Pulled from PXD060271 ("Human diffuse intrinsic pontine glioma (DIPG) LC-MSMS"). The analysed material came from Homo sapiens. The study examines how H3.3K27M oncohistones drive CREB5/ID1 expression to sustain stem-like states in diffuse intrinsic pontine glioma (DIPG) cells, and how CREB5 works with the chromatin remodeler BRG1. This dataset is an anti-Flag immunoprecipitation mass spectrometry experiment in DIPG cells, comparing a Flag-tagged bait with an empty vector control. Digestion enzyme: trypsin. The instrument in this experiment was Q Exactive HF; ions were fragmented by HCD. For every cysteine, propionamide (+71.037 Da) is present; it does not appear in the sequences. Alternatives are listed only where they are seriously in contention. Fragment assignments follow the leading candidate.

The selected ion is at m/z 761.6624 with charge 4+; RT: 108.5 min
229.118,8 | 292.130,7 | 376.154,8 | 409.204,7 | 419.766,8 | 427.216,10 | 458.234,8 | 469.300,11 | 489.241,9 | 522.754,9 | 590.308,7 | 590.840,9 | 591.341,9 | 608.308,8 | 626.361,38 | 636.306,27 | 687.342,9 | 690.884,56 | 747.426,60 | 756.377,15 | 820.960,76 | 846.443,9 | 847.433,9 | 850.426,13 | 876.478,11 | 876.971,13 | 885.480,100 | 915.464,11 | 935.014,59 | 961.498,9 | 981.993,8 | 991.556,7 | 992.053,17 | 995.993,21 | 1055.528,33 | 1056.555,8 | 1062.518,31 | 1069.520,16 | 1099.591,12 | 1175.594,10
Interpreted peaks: 885.48 is y15^2+ | 820.96 is y14^2+ | 747.43 is y13^2+ | 935.01 is y16^2+ | 690.88 is y12^2+ | 626.36 is y11^2+ | 1062.52 is b9 | 636.31 is b5 | 876.97 is y15-17^2+ | 1099.59 is y19^2+ | 915.46 is b8-18 | 469.30 is y8^2+ | 876.48 is y15-18^2+ | 427.22 is internal PLSE | 1175.59 is b10 | 846.44 is b7 | 489.24 is b4 | 591.34 is y10^2+ M+1 | 590.84 is y10^2+ | 608.31 is a5 | 419.77 is y7^2+ | 229.12 is internal DL | 376.15 is b3 | 991.56 is y17^2+
Rank 1: LM[+15.9949]DLFPLSELVEFLEANEVPRPVTLR (99%)
Bonds covered: 14 of 25
Protein match: 28S rRNA (cytosine(4447)-C(5))-methyltransferase (NOP2, P46087)
Precursor neutral mass: 3042.620 Da